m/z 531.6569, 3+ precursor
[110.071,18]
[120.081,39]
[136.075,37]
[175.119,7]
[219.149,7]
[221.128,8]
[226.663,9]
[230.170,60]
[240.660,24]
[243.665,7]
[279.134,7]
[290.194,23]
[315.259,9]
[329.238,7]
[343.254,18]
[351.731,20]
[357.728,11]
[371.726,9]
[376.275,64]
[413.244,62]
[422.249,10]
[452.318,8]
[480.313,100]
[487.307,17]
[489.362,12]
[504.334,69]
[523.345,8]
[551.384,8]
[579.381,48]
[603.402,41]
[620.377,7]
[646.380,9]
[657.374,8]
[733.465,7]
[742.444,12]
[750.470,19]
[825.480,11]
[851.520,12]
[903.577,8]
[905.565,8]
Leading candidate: [TMT6plex]-IHVYTFVQK[TMT6plex], probability 99%
Molecular formula: C71[13C]8H123N15[15N]2O17 | Calculated monoisotopic mass: 1591.9492 Da | Share of listed intensity explained: 83% | Backbone bonds with an ion: 8 of 8 | Protein: Ectonucleoside triphosphate diphosphohydrolase 5 (Entpd5, Q9WUZ9) | Protein's organism: Mus musculus | Precursor neutral mass: 1591.949 Da | Order taken from the database: none
Peak identities: 376.275 -> y1, 504.334 -> y2, 603.402 -> y3, 750.470 -> y4, 851.520 -> y5, 343.254 -> b1, 480.313 -> b2, 240.660 -> b2²⁺, 579.381 -> b3, 290.194 -> b3²⁺, 742.444 -> b4, 371.726 -> b4²⁺, 422.249 -> b5²⁺, 487.307 -> y2-NH3, 825.480 -> b5-H2O, 413.244 -> b5-H2O²⁺, 315.259 -> a1, 452.318 -> a2, 551.384 -> a3, 110.071 -> imm. H, 120.081 -> imm. F, 136.075 -> imm. Y, 230.170 -> cleaved tag

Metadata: Source organism: Mus musculus. Sample details: strain: C57BL/6N; sex: male and female mixed in TMT set. Cleaved with trypsin. Spectra from Orbitrap Exploris 240, fragmentation method HCD.